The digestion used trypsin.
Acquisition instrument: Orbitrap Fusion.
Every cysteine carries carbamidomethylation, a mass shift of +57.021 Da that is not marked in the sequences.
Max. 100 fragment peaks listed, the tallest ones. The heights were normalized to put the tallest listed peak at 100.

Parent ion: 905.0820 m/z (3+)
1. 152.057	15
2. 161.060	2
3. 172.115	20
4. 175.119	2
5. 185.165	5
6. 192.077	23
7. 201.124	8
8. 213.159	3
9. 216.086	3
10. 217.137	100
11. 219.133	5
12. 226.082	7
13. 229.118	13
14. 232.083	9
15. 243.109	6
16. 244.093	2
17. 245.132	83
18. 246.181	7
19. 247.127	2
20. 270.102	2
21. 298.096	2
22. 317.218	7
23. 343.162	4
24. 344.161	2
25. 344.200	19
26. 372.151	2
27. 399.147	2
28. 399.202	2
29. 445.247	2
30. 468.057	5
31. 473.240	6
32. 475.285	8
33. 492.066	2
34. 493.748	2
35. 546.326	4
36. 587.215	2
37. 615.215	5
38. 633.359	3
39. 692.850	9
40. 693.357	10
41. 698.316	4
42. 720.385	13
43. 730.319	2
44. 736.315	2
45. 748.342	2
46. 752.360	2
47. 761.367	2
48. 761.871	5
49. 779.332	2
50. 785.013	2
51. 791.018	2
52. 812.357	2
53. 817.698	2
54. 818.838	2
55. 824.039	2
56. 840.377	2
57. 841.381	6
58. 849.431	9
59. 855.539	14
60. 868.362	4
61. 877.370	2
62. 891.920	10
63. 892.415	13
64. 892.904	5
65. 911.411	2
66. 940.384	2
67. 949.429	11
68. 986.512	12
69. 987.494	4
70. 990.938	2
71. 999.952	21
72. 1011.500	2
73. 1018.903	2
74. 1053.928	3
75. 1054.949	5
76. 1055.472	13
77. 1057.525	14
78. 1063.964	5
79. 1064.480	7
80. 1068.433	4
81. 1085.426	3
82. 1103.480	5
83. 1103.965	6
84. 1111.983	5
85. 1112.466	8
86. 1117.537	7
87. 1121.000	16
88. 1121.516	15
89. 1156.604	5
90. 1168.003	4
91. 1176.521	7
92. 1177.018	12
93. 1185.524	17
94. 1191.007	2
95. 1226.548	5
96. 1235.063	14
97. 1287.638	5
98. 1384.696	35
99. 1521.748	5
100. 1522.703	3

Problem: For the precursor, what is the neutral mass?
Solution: 2712.224 Da, which is the difference m/z − 1.00728 multiplied by 3.

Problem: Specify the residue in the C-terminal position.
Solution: That is lysine (K).

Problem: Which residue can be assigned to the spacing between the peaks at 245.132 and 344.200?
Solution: Observed 99.068, residue mass 99.068, matched to valine (V).

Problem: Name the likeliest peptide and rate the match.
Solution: MLVENQTDTCHPMVAHESSAGTAVK, very high

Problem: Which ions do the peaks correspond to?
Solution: 217.137 = a(2) | 245.132 = b(2) | 1384.696 = y(14) | 999.952 = y(19)++ | 344.200 = b(3) | 1185.524 = y(22)++ | 1121.000 = y(21)++ | 1057.525 = y(11) | 1235.063 = y(23)++ | 1055.472 = y(20)-NH3++ | 720.385 = y(8) | 229.118 = internal VE | 892.415 = y(17)++ isotope | 1177.018 = y(22)-NH3++ | 949.429 = y(18)++ | 693.357 = y(14)++ isotope | 891.920 = y(17)++ | 692.850 = y(14)++ | 849.431 = y(9) | 201.124 = y(4)-NH3++ | 475.285 = y(5) | 317.218 = y(3) | 246.181 = y(2) | 1176.521 = y(22)-H2O++ | 226.082 = internal EN-H2O | 473.240 = b(4) | 243.109 = internal NQ | 841.381 = y(16)++ | 1521.748 = y(15) | 1063.964 = y(20)++ | 1111.983 = y(21)-H2O++ | 1156.604 = y(12) | 185.165 = internal LV-CO | 1226.548 = y(23)-NH3++ | 1287.638 = y(13) | 698.316 = b(6)-NH3 | 546.326 = y(6) | 343.162 = internal VEN | 213.159 = internal LV | 633.359 = y(7) | 244.093 = internal EN | 761.367 = y(15)++ | 752.360 = y(15)-H2O++ | 372.151 = internal ENQ | 298.096 = internal CH | 990.938 = y(19)-H2O++ | 399.147 = internal TCH | 445.247 = a(4) | 493.748 = y(10)++ | 270.102 = internal CH-CO | 779.332 = b(13)++

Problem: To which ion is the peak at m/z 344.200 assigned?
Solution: The signal at m/z 344.200 is annotated b(3): the first 3 residues (MLV), charge 1+.

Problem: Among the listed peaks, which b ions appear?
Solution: b2, b3, b4 and b13.